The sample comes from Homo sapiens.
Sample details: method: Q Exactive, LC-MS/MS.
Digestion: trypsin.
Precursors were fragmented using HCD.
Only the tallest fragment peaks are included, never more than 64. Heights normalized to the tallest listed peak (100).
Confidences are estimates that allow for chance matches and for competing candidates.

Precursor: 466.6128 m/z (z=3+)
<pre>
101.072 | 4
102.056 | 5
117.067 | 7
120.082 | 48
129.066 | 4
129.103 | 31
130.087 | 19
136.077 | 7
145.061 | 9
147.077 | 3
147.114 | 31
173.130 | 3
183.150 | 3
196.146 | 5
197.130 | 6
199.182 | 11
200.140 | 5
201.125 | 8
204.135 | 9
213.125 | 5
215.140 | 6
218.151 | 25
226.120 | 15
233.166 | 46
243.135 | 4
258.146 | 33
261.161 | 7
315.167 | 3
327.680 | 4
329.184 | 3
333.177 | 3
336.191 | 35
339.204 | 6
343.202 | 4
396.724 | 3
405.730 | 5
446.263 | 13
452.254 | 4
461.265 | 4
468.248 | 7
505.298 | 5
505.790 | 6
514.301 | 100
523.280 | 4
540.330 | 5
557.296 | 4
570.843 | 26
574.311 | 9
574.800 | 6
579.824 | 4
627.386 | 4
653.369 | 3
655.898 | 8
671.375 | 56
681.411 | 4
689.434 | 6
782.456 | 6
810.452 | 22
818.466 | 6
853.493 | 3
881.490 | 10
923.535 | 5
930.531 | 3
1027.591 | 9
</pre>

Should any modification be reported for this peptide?
None.

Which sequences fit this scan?
SGLIPIRNVTEAK
How sure: 0.98

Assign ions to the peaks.
102.056 is immonium E, 117.067 is a2, 129.103 is y1-H2O, 130.087 is y1-NH3, 145.061 is b2, 147.114 is y1, 200.140 is y2-H2O, 201.125 is y2-NH3, 218.151 is y2, 258.146 is b3, 315.167 is int(NVT), 329.184 is y3-H2O, 505.298 is y9-H2O^2, 505.790 is y9-NH3^2, 514.301 is y9^2, 570.843 is y10^2, 627.386 is y11^2, 655.898 is y12^2, 681.411 is int(PIRNVT), 1027.591 is y9